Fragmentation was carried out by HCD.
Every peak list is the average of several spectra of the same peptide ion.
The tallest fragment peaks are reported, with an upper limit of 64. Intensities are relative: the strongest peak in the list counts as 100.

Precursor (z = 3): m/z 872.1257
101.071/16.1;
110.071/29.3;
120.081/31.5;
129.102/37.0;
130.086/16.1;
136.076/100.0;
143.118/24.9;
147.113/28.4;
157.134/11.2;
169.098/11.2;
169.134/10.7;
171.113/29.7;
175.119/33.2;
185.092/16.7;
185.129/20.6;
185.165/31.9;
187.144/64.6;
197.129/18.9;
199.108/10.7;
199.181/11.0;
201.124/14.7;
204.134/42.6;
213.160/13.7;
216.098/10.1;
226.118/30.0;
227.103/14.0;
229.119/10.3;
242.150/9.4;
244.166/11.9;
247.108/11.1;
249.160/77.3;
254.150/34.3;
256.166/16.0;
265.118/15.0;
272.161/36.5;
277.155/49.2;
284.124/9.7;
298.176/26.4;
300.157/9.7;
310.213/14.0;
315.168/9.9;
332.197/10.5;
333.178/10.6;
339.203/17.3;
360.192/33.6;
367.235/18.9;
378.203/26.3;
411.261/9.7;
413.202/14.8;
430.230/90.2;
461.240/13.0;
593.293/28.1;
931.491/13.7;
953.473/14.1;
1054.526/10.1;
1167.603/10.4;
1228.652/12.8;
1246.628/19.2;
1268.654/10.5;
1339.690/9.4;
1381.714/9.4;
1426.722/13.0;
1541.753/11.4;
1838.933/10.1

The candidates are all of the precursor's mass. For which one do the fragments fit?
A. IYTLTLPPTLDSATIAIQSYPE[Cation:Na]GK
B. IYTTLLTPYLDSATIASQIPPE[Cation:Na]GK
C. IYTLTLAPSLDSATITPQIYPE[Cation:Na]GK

C fits best.

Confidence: 99%
Annotated peaks: 136.076 = immonium Y, 249.160 = a2, 277.155 = b2, 204.134 = y2, 129.102 = y1-H2O, 360.192 = b3-H2O, 147.113 = y1, 298.176 = int. PSL, 378.203 = b3, 339.203 = int. PQI, 101.071 = immonium Q, 130.086 = y1-NH3, 413.202 = int. PSLD, 953.473 = y8, 1426.722 = y13, 1541.753 = y14, 1268.654 = y11, 1167.603 = y10, 1054.526 = y9, 1838.933 = y17, 1339.690 = y12